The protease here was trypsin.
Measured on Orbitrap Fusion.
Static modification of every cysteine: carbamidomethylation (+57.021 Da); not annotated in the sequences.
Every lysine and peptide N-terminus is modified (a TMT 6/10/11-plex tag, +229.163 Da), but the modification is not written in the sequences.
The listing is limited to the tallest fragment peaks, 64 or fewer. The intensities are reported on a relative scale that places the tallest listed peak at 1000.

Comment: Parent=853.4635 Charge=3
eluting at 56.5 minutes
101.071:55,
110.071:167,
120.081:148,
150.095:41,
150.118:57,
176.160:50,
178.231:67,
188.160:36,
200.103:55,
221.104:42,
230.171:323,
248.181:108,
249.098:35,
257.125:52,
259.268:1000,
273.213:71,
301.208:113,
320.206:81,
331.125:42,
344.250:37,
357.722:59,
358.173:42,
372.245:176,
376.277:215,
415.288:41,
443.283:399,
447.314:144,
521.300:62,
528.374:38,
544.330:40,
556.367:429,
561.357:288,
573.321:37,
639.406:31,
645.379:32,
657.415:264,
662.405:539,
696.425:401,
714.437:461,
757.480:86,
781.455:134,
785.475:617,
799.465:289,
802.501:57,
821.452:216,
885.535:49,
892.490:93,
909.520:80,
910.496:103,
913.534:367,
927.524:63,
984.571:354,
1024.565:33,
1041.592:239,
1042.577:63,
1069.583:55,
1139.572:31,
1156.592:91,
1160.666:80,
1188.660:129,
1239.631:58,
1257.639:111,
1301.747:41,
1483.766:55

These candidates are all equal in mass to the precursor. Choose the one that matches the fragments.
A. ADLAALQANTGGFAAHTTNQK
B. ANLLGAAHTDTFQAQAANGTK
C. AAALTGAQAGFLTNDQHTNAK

Choose C, AAALTGAQAGFLTNDQHTNAK.

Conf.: 0.99
Peaks accounted for:
* 785.475 = b7
* 662.405 = y4
* 714.437 = b6
* 556.367 = b4
* 696.425 = b6-H2O
* 443.283 = b3
* 913.534 = b8
* 984.571 = b9
* 230.171 = intact tag
* 799.465 = y5
* 561.357 = y3
* 657.415 = b5
* 1041.592 = b10
* 376.277 = y1
* 372.245 = b2
* 110.071 = Imm-H
* 120.081 = Imm-F
* 447.314 = y2
* 781.455 = y5-H2O
* 1188.660 = b11
* 301.208 = b1
* 1257.639 = y9
* 910.496 = y6-NH3
* 1156.592 = y8
* 757.480 = a7
* 909.520 = y6-H2O
* 1160.666 = a11
* 273.213 = a1
* 927.524 = y6
* 1239.631 = y9-H2O
* 101.071 = Imm-Q
* 200.103 = AQ internal
* 257.125 = GAQ internal
* 885.535 = a8
* 331.125 = TND internal
* 358.173 = TGAQ internal
* 1301.747 = b12
* 415.288 = a3
* 544.330 = y3-NH3
* 528.374 = a4
* 344.250 = a2
* 1024.565 = b10-NH3
* 645.379 = y4-NH3
* 1139.572 = y8-NH3
* 639.406 = b5-H2O